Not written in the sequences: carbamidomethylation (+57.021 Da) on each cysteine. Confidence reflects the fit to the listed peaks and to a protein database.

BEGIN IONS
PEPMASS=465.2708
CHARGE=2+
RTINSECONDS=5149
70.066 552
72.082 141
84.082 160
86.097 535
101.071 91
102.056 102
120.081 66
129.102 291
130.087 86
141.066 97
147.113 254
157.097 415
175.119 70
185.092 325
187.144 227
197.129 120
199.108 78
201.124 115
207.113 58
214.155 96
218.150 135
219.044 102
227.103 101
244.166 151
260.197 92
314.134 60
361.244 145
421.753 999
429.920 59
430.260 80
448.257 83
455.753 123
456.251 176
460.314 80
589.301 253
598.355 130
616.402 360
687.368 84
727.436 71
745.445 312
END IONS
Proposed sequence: SPEGVVTLK
Confidence: 0.99
Molecular formula: C41H72N10O14
Theoretical neutral mass: 928.5229 Da
Error: +4.4 ppm
Cleavage: one end was not made by the enzyme
Residues the ladder does not order: G4-V5
Peak labels: 70.066 = immonium P | 72.082 = immonium V | 84.082 = immonium K-NH3 | 86.097 = immonium L/I | 102.056 = immonium E | 129.102 = y1-H2O | 130.087 = y1-NH3 | 147.113 = y1 | 157.097 = a2 | 185.092 = b2 | 199.108 = int PE-CO | 201.124 = int VT | 227.103 = int PE | 260.197 = y2 | 314.134 = b3 | 361.244 = y3 | 421.753 = y8^2 | 460.314 = y4 | 616.402 = y6 | 727.436 = y7-H2O | 745.445 = y7

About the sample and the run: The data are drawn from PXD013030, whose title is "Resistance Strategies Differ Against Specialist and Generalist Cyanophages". Recorded for this sample: organism: Synechococcus; treatment: cyanophage infection. Peptides were produced with trypsin as the protease. Fragment spectra were generated by HCD and measured on Q Exactive.